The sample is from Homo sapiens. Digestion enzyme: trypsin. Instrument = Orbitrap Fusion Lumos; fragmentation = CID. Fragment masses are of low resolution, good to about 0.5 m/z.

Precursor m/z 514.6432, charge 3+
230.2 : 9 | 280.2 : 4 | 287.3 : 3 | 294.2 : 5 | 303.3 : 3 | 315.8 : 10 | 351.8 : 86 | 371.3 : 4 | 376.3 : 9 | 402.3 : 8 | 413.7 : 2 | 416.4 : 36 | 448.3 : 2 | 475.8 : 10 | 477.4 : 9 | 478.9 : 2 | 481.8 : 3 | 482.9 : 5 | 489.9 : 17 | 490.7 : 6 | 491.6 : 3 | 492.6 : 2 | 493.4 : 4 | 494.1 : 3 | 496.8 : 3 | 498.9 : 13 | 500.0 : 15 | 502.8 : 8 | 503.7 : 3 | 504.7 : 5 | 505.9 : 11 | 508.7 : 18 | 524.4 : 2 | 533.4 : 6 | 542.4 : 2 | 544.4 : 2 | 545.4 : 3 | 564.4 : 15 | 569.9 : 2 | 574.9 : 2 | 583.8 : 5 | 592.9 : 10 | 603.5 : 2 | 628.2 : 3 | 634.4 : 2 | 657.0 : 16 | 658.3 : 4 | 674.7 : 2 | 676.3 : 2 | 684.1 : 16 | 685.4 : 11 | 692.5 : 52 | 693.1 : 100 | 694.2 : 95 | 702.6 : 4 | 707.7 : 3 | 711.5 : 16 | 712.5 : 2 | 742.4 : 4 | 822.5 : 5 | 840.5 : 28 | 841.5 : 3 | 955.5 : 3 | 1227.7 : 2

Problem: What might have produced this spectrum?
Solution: (tmt)-K(tmt)DEFSTK(tmt), 0.99

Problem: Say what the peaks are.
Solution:
- 351.8: b2++
- 376.3: y1
- 416.4: b3++
- 477.4: y2
- 489.9: b4++
- 508.7: precursor-H2O+++
- 524.4: b5-H2O++
- 533.4: b5++
- 564.4: y3
- 574.9: b6-H2O++
- 583.8: b6++
- 685.4: b2-NH3
- 702.6: b2
- 711.5: y4
- 712.5: y4 isotope
- 822.5: y5-H2O
- 840.5: y5
- 841.5: y5 isotope
- 955.5: y6